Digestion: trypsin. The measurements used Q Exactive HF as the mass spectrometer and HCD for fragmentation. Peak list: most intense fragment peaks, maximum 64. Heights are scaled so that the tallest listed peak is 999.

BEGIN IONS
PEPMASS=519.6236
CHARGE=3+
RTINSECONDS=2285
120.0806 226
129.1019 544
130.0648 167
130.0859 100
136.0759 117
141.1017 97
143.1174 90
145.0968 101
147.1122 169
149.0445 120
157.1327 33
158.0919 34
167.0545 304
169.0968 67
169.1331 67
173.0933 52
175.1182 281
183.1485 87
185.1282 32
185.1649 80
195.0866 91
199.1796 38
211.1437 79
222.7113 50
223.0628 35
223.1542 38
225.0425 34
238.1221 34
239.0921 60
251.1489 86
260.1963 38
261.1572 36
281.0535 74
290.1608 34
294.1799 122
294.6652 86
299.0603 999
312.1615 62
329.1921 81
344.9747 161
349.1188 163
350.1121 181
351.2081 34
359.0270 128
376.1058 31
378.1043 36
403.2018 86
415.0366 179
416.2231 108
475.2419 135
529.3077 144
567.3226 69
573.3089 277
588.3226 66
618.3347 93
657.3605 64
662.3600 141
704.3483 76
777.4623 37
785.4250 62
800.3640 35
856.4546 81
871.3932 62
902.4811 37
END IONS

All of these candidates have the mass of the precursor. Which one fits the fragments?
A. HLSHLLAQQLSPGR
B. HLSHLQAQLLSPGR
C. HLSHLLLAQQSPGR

A
Count the b and y ions that match: 13 for A, 9 for B and 10 for C.

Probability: 0.99
Fragment matches:
| m/z | ion |
|---|---|
| 175.12 | y1 |
| 529.31 | y5 |
| 475.24 | b4 |
| 416.22 | y4 |
| 251.15 | b2 |
| 294.67 | b5^2 |
| 329.19 | y3 |
| 856.45 | y8 |
| 588.32 | b5 |
| 657.36 | y6 |
| 312.16 | y3-NH3 |
| 785.43 | y7 |
| 223.15 | a2 |
| 158.09 | y1-NH3 |
| 238.12 | b4^2 |
| 351.21 | b6^2 |